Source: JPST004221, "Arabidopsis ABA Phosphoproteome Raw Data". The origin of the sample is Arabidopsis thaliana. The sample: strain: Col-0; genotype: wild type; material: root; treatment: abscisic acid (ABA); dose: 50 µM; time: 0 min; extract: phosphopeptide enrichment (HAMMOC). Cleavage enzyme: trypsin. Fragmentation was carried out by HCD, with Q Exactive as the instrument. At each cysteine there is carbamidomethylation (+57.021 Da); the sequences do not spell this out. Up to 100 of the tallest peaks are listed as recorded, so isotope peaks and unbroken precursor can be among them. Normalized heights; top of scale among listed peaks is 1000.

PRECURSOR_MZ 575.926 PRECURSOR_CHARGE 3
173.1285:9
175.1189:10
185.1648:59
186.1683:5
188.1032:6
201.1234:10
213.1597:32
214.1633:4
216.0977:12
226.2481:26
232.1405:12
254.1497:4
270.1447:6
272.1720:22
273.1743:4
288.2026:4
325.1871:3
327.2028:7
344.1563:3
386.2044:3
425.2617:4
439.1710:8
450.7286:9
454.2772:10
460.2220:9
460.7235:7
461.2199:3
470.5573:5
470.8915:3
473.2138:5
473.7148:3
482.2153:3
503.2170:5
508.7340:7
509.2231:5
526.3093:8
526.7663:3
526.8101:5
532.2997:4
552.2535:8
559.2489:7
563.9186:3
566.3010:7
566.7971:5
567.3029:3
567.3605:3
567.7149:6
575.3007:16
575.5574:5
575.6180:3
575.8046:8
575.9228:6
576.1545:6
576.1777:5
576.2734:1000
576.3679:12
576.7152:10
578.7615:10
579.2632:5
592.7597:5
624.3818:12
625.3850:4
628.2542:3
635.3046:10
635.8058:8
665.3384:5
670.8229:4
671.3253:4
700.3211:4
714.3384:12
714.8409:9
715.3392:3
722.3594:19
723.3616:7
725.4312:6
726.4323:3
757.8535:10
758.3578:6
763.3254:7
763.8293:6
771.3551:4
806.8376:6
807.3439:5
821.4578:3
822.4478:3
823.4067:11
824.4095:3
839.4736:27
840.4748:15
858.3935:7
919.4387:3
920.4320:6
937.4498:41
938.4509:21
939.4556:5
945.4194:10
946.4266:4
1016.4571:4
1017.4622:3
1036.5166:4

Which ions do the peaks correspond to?
175.1189 = y1, 288.2026 = y2, 425.2617 = y3, 700.3211 = y5, 771.3551 = y6, 858.3935 = y7, 945.4194 = y8, 473.2138 = y8^2+, 1016.4571 = y9, 508.7340 = y9^2+, 763.3254 = y14^2+, 509.2231 = y14^3+, 806.8376 = y15^2+, 201.1234 = b2, 578.7615 = y11-H3PO4^2+, 635.3046 = y12-H3PO4^2+, 670.8229 = y13-H3PO4^2+, 714.3384 = y14-H3PO4^2+, 757.8535 = y15-H3PO4^2+, 270.1447 = b3-H2O, 173.1285 = a2, 575.9228 = precursor^3+, 473.7148 = y8^2+ isotope, 579.2632 = y11-H3PO4^2+ isotope, 635.8058 = y12-H3PO4^2+ isotope, 671.3253 = y13-H3PO4^2+ isotope, 714.8409 = y14-H3PO4^2+ isotope, 715.3392 = y14-H3PO4^2+ 2nd isotope, 758.3578 = y15-H3PO4^2+ isotope, 763.8293 = y14^2+ isotope, 807.3439 = y15^2+ isotope, 946.4266 = y8 isotope, 1017.4622 = y9 isotope

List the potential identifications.
LSSALS(ph)AASSACDHIR
Confidence: 99%
Other possibilities: none